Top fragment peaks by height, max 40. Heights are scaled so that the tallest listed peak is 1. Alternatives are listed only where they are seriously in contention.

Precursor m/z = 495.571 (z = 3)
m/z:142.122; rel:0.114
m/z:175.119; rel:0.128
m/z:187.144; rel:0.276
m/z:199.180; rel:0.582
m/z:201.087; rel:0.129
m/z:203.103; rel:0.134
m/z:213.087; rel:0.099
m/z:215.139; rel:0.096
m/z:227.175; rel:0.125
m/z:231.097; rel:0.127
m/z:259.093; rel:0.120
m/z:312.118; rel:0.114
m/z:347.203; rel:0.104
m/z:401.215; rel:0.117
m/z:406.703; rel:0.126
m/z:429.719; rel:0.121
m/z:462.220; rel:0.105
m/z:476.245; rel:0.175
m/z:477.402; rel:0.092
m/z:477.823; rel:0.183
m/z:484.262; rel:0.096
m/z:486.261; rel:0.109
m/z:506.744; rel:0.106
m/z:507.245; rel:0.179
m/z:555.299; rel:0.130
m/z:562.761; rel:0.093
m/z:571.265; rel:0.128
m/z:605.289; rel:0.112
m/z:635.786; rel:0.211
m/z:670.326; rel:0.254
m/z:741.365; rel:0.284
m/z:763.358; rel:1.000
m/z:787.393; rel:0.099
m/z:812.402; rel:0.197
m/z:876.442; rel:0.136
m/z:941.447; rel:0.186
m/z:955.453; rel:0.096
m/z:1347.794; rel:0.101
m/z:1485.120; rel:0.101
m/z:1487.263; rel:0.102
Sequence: LTEEAEAADAHATR
Conf.: firm
Modifications: none
Intensity explained: 36%
Bonds covered: 11 of 13
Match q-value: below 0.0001
Protein's organism: Chlamydomonas reinhardtii
Residues the ladder does not order: L1-T2, A12-T13
Annotation:
m/z:142.122; rel:0.114; assignment:?
m/z:175.119; rel:0.128; assignment:y1
m/z:187.144; rel:0.276; assignment:a2
m/z:199.180; rel:0.582; assignment:?
m/z:201.087; rel:0.129; assignment:?
m/z:203.103; rel:0.134; assignment:?
m/z:213.087; rel:0.099; assignment:?
m/z:215.139; rel:0.096; assignment:b2
m/z:227.175; rel:0.125; assignment:?
m/z:231.097; rel:0.127; assignment:?
m/z:259.093; rel:0.120; assignment:?
m/z:312.118; rel:0.114; assignment:?
m/z:347.203; rel:0.104; assignment:y3
m/z:401.215; rel:0.117; assignment:?
m/z:406.703; rel:0.126; assignment:y8++
m/z:429.719; rel:0.121; assignment:?
m/z:462.220; rel:0.105; assignment:y9-H2O++
m/z:476.245; rel:0.175; assignment:?
m/z:477.402; rel:0.092; assignment:?
m/z:477.823; rel:0.183; assignment:?
m/z:484.262; rel:0.096; assignment:y4
m/z:486.261; rel:0.109; assignment:?
m/z:506.744; rel:0.106; assignment:y10++
m/z:507.245; rel:0.179; assignment:?
m/z:555.299; rel:0.130; assignment:y5
m/z:562.761; rel:0.093; assignment:?
m/z:571.265; rel:0.128; assignment:y11++
m/z:605.289; rel:0.112; assignment:?
m/z:635.786; rel:0.211; assignment:y12++
m/z:670.326; rel:0.254; assignment:y6
m/z:741.365; rel:0.284; assignment:y7
m/z:763.358; rel:1.000; assignment:?
m/z:787.393; rel:0.099; assignment:?
m/z:812.402; rel:0.197; assignment:y8
m/z:876.442; rel:0.136; assignment:?
m/z:941.447; rel:0.186; assignment:y9
m/z:955.453; rel:0.096; assignment:?
m/z:1347.794; rel:0.101; assignment:?
m/z:1485.120; rel:0.101; assignment:?
m/z:1487.263; rel:0.102; assignment:?
Probably co-isolated: LLGTEAGNSK, 2+, precursor 495.27. Ions: 227.175: b2; 476.245: y5; 605.289: y6; 763.358: y8; 876.442: y9

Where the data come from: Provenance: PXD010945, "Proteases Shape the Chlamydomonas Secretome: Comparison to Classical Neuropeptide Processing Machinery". Taxonomy: Chlamydomonas reinhardtii. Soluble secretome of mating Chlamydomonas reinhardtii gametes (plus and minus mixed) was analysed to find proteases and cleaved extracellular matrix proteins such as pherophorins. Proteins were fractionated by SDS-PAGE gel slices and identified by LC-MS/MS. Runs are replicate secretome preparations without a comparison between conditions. Soluble mating secretome separated by SDS-PAGE, gel slices in-gel digested with trypsin; nanoUPLC C18 reversed-phase, 3-35% acetonitrile gradient, Orbitrap Fusion DDA; Mascot search. Sample details: material: soluble secretome of mating gametes; extract: SDS-PAGE gel slice, tryptic digest. Protease for the digest: trypsin. Instrument: Orbitrap Fusion.